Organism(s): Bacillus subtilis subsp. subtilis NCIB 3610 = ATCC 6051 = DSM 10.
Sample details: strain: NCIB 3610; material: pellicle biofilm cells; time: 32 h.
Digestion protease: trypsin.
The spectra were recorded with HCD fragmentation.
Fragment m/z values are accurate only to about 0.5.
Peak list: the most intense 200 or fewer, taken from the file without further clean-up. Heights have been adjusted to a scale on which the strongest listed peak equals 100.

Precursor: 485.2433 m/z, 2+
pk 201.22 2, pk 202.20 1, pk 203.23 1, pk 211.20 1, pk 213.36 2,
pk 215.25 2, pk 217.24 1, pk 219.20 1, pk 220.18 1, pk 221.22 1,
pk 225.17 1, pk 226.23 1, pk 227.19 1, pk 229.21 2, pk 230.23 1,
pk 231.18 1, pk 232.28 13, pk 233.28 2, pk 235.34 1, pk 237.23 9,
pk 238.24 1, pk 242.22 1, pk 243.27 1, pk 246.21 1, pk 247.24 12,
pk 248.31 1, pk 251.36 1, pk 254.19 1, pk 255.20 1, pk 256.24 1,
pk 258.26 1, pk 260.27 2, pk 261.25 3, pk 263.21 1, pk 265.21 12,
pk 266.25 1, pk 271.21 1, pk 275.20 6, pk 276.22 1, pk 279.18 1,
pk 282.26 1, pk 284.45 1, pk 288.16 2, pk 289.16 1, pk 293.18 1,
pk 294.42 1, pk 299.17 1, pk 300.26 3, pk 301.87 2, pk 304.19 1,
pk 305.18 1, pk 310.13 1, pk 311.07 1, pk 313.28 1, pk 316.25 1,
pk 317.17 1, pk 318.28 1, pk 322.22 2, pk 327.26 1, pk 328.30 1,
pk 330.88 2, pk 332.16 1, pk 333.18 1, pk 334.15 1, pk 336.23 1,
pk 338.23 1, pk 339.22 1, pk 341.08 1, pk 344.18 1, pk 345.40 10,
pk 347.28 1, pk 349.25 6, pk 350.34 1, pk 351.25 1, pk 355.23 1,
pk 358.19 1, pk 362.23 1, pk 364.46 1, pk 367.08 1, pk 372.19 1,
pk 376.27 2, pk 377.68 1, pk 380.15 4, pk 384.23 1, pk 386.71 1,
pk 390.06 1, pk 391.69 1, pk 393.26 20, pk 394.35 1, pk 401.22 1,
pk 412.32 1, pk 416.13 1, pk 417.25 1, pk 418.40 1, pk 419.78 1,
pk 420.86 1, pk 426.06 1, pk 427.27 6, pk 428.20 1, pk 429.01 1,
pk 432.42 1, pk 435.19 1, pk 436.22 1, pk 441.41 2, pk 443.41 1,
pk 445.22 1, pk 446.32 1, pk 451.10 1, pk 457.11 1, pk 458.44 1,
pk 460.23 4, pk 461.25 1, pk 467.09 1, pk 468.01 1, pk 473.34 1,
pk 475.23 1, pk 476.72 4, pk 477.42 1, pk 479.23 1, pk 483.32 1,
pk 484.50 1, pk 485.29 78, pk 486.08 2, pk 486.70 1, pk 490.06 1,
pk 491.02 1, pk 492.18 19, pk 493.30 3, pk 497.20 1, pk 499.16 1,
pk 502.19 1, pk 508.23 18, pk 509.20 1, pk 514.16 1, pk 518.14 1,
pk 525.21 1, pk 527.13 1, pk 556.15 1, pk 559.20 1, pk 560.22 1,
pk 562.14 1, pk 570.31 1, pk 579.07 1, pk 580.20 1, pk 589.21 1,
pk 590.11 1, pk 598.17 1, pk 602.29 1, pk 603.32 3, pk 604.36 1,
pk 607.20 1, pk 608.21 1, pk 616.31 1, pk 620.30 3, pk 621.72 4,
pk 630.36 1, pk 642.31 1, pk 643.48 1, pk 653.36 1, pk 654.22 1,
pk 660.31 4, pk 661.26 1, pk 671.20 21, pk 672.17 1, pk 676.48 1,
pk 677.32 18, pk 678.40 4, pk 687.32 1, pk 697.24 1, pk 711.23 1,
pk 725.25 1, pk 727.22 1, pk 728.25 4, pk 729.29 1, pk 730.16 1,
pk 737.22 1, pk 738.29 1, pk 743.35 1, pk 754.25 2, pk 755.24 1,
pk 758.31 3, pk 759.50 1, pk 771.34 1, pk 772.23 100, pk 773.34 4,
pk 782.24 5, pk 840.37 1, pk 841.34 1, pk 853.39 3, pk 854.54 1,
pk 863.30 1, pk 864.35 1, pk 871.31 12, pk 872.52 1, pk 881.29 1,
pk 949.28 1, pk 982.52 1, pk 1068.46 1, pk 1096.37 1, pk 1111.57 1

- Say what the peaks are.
  y2	232.28
a2	265.21
b2-18	275.20
a3	322.22
y3	345.40
b4-18	460.23
b4-18 isotope	461.25
y4	492.18
y4 isotope	493.30
y5-17	603.32
y5-17 isotope	604.36
y5	620.30
y6-17	660.31
y6-17 isotope	661.26
y6	677.32
y6 isotope	678.40

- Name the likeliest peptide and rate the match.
  1. EYGQFLGR, 0.99

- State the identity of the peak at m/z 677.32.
  For m/z 677.32, the assignment is y6: the last 6 residues (GQFLGR), charge 1+.

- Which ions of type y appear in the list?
  y2, y3, y4, y5 and y6.

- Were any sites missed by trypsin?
  None were missed.

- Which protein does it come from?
  Trifunctional nucleotide phosphoesterase protein YfkN (yfkN, O34313), residues 919 to 926.